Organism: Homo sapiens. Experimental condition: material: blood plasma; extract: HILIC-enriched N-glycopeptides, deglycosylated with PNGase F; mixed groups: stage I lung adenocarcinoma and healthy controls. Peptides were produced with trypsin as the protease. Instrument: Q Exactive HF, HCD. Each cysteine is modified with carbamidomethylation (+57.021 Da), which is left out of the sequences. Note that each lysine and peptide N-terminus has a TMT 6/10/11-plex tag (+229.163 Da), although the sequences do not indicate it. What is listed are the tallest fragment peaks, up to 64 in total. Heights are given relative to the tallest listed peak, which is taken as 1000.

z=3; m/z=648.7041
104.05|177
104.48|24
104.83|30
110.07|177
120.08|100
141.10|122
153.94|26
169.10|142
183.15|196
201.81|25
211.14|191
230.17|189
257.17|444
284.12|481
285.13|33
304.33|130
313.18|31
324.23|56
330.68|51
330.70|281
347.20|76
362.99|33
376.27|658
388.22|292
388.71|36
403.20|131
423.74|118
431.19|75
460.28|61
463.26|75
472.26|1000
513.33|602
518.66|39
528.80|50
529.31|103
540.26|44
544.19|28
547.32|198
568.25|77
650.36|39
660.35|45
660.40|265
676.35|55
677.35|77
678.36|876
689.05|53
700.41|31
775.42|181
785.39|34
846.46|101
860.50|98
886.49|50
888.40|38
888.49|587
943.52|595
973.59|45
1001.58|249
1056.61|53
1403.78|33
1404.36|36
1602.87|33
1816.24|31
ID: N[Deamidated]LSMPLLPADFHK as its M+2 isotope
P(correct): 90%
Chemical formula: C84[13C]8H146N18[15N]2O23S
Calculated mass: 1941.0800 Da
Bonds covered: 8 of 12
Protein: Heparin cofactor 2 (SERPIND1, P05546)
Residues: 49-61
Order not shown by the fragments: N1-M4, P5-L6
Ion assignments:
376.27 y1 +K
513.33 y2 +H
257.17 y2^2+
660.40 y3 +F
330.70 y3^2+
775.42 y4 +D
388.22 y4^2+
846.46 y5 +A
423.74 y5^2+
943.52 y6 +P
472.26 y6^2+
1056.61 y7 +L
528.80 y7^2+
676.35 b4
886.49 b6 +PL
463.26 y6-18^2+
141.10 int PA-28
169.10 int PA
183.15 int PL-28
211.14 int PL
284.12 int PAD
285.13 int FH
324.23 int PLL
431.19 int PADF
568.25 int PADFH
104.05 imm. M
110.07 imm. H
120.08 imm. F
230.17 whole tag
529.31 y7^2+ isotope
677.35 b4 isotope
678.36 b4 2nd isotope